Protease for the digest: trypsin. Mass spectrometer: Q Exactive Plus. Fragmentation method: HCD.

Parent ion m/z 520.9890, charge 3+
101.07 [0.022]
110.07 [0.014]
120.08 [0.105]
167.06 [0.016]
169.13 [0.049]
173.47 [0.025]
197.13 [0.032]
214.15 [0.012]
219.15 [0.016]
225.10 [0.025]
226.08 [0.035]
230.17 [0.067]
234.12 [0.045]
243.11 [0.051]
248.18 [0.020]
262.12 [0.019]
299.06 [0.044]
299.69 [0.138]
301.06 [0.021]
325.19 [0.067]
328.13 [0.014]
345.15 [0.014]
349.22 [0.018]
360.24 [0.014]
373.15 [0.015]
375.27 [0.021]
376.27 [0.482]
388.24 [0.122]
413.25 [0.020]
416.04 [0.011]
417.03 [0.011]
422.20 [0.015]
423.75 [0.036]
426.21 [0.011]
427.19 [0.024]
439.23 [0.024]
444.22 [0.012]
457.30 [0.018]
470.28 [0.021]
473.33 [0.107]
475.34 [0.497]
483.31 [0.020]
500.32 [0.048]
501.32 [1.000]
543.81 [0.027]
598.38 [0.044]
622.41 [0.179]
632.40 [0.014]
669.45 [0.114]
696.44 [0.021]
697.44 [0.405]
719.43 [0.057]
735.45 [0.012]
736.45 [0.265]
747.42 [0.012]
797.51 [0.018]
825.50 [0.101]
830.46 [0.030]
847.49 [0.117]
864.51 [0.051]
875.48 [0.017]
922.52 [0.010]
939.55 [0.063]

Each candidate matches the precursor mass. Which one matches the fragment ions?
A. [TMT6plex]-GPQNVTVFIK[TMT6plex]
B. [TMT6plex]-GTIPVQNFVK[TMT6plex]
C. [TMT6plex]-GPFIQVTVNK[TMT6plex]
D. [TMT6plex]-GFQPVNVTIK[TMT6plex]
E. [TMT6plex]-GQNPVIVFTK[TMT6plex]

Select B ([TMT6plex]-GTIPVQNFVK[TMT6plex]).

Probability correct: 99%
Peak labels:
* 376.27 = y1
* 475.34 = y2
* 622.41 = y3
* 736.45 = y4
* 864.51 = y5
* 388.24 = b2
* 501.32 = b3
* 598.38 = b4
* 697.44 = b5
* 825.50 = b6
* 939.55 = b7
* 719.43 = y4-NH3
* 847.49 = y5-NH3
* 483.31 = b3-H2O
* 922.52 = b7-NH3
* 360.24 = a2
* 473.33 = a3
* 669.45 = a5
* 797.51 = a6
* 169.13 = internal PV-CO
* 197.13 = internal PV
* 234.12 = internal NF-CO
* 243.11 = internal QN
* 262.12 = internal NF
* 325.19 = internal PVQ
* 439.23 = internal PVQN
* 101.07 = immonium Q
* 120.08 = immonium F
* 230.17 = whole tag